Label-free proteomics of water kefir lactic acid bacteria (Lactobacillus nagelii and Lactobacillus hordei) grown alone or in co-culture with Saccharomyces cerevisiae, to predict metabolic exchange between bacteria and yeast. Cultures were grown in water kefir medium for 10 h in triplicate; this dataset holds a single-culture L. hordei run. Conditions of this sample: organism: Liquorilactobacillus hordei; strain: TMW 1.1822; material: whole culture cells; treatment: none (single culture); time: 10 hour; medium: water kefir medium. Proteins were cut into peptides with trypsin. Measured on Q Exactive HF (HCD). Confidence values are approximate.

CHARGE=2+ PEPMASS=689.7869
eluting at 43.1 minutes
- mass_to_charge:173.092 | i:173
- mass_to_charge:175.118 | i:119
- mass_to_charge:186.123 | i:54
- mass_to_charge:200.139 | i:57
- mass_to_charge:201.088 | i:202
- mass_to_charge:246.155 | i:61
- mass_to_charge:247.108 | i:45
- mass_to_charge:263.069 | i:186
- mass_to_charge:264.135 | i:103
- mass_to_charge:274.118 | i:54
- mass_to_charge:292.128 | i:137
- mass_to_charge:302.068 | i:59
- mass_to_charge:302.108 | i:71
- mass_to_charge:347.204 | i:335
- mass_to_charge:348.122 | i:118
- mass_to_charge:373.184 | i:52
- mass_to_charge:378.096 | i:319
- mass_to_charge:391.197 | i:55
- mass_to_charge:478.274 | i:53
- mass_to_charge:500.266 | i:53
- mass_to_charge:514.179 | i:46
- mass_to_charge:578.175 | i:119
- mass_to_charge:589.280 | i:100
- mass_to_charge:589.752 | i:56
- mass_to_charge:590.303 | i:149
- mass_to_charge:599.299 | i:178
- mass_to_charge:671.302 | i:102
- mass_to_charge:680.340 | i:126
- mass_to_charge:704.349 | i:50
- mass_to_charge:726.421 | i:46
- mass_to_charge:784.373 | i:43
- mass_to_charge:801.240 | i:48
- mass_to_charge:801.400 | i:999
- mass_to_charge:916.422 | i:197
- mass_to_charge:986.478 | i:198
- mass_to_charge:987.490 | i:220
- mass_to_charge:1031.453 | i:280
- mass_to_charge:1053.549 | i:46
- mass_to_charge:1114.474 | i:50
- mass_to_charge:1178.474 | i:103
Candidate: AEM(ox)DDPNGWTAR (99%)
Elemental formula: C56H83N17O22S
Calculated mass: 1377.5619 Da
Mass error: -1.9 ppm
Cleavages seen: 9 of 11
Precursor neutral mass: 1377.559 Da
Order not fixed by the main ion series: A1-E2, G8-W9
Peaks accounted for: 173.092 = a2; 175.118 = y1; 201.088 = b2; 246.155 = y2; 263.069 = internal-M(ox)D; 347.204 = y3; 348.122 = b3; 378.096 = internal-M(ox)DD; 514.179 = b5-CH4SO; 578.175 = b5; 589.752 = y10²⁺; 590.303 = y5; 704.349 = y6; 784.373 = y7-NH3; 801.400 = y7; 916.422 = y8; 1031.453 = y9